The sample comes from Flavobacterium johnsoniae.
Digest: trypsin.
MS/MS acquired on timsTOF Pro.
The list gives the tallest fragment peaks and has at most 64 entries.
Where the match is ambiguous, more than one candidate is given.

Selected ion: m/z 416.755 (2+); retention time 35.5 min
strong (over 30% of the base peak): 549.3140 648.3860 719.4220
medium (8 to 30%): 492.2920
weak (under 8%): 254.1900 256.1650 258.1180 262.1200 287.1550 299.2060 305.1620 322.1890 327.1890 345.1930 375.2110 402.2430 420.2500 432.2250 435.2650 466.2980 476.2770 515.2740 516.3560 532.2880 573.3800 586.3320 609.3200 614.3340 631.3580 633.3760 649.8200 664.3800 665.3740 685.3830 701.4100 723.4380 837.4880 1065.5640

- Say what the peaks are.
  322.1890	y2
435.2650	y3
492.2920	y4
549.3140	y5
648.3860	y6
719.4220	y7
305.1620	y2-NH3
532.2880	y5-NH3
631.3580	y6-NH3

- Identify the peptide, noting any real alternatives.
  1. IAVGGIFR - almost certain, 99%

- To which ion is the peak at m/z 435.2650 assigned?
  m/z 435.2650 is labelled y3, which refers to the last 3 residues (IFR), charge 1+.